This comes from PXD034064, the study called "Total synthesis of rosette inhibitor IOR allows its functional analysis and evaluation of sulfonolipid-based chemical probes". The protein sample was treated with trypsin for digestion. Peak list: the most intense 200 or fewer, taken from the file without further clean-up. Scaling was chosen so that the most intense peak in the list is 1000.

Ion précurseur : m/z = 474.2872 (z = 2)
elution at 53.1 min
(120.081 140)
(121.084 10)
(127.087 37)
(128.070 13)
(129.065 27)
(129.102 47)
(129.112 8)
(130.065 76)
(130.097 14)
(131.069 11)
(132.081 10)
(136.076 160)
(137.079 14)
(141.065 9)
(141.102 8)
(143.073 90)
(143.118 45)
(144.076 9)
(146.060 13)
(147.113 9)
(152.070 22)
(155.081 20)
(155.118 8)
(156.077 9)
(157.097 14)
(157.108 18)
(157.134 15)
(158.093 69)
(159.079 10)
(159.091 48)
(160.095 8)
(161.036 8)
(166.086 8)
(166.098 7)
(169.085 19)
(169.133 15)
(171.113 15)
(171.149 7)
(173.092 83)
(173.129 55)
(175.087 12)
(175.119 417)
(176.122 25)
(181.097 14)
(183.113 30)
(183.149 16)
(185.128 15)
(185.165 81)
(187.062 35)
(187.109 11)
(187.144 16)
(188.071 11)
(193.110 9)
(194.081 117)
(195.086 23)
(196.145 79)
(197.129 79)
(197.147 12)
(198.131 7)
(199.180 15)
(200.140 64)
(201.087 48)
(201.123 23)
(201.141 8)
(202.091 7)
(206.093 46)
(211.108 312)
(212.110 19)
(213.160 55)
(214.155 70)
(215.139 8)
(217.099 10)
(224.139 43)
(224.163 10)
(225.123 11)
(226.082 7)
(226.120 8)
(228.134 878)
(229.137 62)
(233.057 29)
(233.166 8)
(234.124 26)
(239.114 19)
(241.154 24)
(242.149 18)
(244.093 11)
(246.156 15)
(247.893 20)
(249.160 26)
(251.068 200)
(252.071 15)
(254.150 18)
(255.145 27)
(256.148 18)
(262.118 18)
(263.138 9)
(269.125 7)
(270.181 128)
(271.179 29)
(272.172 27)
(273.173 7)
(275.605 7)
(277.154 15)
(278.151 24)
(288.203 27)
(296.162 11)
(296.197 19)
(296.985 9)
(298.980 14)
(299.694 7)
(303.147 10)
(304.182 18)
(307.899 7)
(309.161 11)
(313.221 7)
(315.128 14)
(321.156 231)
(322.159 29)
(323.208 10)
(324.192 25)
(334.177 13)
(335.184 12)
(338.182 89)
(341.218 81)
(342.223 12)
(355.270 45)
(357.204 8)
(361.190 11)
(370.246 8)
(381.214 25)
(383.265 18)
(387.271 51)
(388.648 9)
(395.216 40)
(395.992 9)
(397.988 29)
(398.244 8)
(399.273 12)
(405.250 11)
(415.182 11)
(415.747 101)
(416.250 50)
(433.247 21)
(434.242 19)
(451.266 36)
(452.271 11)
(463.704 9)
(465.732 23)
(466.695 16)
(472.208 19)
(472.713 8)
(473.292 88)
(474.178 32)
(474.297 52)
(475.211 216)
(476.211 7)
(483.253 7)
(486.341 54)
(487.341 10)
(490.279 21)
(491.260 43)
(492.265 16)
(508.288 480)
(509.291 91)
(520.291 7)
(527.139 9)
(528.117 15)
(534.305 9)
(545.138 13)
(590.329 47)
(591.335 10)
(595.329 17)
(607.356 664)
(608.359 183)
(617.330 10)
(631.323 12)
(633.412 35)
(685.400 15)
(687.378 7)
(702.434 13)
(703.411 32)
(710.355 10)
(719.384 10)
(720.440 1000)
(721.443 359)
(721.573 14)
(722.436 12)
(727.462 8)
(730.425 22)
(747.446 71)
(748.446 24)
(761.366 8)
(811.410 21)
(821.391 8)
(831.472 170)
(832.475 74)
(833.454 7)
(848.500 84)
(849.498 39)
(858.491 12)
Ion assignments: 175.12 (y1+ +R) | 338.18 (y2+ +Y) | 451.27 (y3+ +I) | 508.29 (y4+ +G) | 607.36 (y5+ +V) | 304.18 (y5++) | 720.44 (y6+ +I) | 848.50 (y7+ +Q) | 228.13 (b2+ +VQ) | 341.22 (b3+ +I) | 157.11 (y1-H2O+) | 158.09 (y1-NH3+) | 321.16 (y2-NH3+) | 434.24 (y3-NH3+) | 490.28 (y4-H2O+) | 491.26 (y4-NH3+) | 590.33 (y5-NH3+) | 703.41 (y6-NH3+) | 831.47 (y7-NH3+) | 211.11 (b2-NH3+) | 323.21 (b3-H2O+) | 324.19 (b3-NH3+) | 200.14 (a2+) | 313.22 (a3+) | 129.10 (int. VG-CO) | 143.12 (int. GI-CO) | 157.10 (int. VG) | 171.11 (int. GI) | 185.17 (int. IV-CO) | 213.16 (int. IV) | 214.16 (int. QI-CO) | 242.15 (int. QI) | 249.16 (int. IY-CO) | 270.18 (int. IVG) | 277.15 (int. IY) | 334.18 (int. GIY) | 383.27 (int. IVGI) | 433.25 (int. VGIY) | 129.11 (imm(R)) | 136.08 (imm(Y)) | 137.08 (imm(Y) isotope) | 176.12 (y1+ isotope) | 201.14 (a2+ isotope) | 212.11 (b2-NH3+ isotope) | 229.14 (b2+ isotope) | 322.16 (y2-NH3+ isotope) | 342.22 (b3+ isotope) | 452.27 (y3+ isotope) | 492.27 (y4-NH3+ isotope) | 509.29 (y4+ isotope) | 591.34 (y5-NH3+ isotope) | 608.36 (y5+ isotope) | 721.44 (y6+ isotope) | 832.48 (y7-NH3+ isotope) | 849.50 (y7+ isotope)
Best match: VQIVGIYR
Posterior probability: 99%
Modified residues: none | Monoisotopic mass: 946.5600 Da | Mass error: -0.2 ppm | Bonds covered: 7 of 7 | Source protein: DNA replication licensing factor MCM3 (PTSG_04316, F2U872) | Location: 231-238
Probable co-eluting peptide: AENFVVLR (2+, m/z 474.27): 201.09 (b2+) | 288.20 (y2+) | 315.13 (b3+) | 387.27 (y3+) | 486.34 (y4+) | 633.41 (y5+) | 747.45 (y6+)